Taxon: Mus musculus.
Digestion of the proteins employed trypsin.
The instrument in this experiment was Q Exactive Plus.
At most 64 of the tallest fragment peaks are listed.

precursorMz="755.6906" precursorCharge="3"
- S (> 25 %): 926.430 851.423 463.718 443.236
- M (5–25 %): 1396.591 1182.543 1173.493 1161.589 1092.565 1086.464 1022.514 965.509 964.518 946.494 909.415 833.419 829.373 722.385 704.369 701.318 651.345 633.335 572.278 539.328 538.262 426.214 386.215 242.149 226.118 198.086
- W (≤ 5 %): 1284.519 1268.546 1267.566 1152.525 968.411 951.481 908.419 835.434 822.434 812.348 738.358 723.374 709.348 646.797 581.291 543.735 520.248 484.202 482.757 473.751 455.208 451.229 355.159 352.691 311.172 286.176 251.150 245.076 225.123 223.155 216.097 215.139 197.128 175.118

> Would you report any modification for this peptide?
Affirmative: carbamidomethylation on C12.

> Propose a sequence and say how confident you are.
ELAHSLAELQSC[Carbamidomethyl]PQEEGPGGR
Probability correct: 99%

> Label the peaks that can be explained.
175.118 = y1+, 198.086 = int. QS-H2O, 215.139 = a2+, 216.097 = int. QS, 225.123 = b2-H2O+, 226.118 = b4++, 242.149 = int. LQ, 286.176 = a3+, 352.691 = b7-H2O++, 355.159 = int. PQE, 386.215 = y4+, 426.214 = b8++, 443.236 = y5+, 451.229 = b4+, 455.208 = y9-NH3++, 463.718 = y9++, 473.751 = b9-H2O++, 482.757 = b9++, 484.202 = int. PQEE, 520.248 = b5-H2O+, 538.262 = b5+, 543.735 = y10++, 572.278 = y6+, 581.291 = b11-H2O++, 633.335 = b6-H2O+, 651.345 = b6+, 701.318 = y7+, 704.369 = b7-H2O+, 722.385 = b7+, 812.348 = y8-NH3+, 829.373 = y8+, 833.419 = b8-H2O+, 851.423 = b8+, 908.419 = y9-H2O+, 909.415 = y9-NH3+, 926.430 = y9+, 946.494 = b9-H2O+, 964.518 = b9+, 1086.464 = y10+, 1092.565 = b10+, 1161.589 = b11-H2O+, 1173.493 = y11+, 1284.519 = y12-NH3+

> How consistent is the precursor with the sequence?
m/z (calc) = 755.6903; error = +0.4 ppm.

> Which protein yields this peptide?
Smoothelin (Smtn, Q921U8), residues 397 to 417.